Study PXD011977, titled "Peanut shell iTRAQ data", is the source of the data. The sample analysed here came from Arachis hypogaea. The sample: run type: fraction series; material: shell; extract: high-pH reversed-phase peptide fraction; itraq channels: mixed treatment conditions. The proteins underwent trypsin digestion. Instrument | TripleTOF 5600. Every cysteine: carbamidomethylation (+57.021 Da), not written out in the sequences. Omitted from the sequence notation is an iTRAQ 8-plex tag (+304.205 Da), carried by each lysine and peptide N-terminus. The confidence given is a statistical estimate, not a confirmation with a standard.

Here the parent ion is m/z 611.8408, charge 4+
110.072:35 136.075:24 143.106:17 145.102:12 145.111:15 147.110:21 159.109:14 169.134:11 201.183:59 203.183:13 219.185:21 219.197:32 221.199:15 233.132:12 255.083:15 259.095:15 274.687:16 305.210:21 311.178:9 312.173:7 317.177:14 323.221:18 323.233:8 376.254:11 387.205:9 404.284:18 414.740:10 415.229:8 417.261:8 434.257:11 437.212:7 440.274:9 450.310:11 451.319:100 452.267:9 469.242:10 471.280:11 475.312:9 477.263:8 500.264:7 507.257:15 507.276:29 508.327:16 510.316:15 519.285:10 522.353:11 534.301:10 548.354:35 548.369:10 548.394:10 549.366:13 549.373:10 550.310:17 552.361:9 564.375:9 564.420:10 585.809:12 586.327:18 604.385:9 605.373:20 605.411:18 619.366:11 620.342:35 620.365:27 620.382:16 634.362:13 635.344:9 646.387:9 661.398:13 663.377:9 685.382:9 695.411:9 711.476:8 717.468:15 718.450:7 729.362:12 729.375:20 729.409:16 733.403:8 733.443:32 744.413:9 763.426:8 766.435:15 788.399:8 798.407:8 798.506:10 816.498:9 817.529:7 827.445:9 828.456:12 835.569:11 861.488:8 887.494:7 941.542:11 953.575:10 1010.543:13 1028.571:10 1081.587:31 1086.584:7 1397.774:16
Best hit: ATHDVLSAAVEGGTLLGPK
Match confidence: high
Other possibilities: -
Modifications: only the fixed ones
Matched intensity: 20%
Bonds covered: 8 of 18
Order taken from the database: T2-D4, A9-G17
Assignments:
m/z 110.072: imm H
m/z 274.687: y2(2+)
m/z 376.254: b1
m/z 451.319: y1
m/z 471.280: b6(2+)
m/z 548.369: y2
m/z 550.310: b8(2+)
m/z 729.375: b4
m/z 798.407: b14-H2O(2+)
m/z 828.456: b5
m/z 941.542: b6
m/z 1010.543: b7-H2O
m/z 1028.571: b7
m/z 1081.587: b8-H2O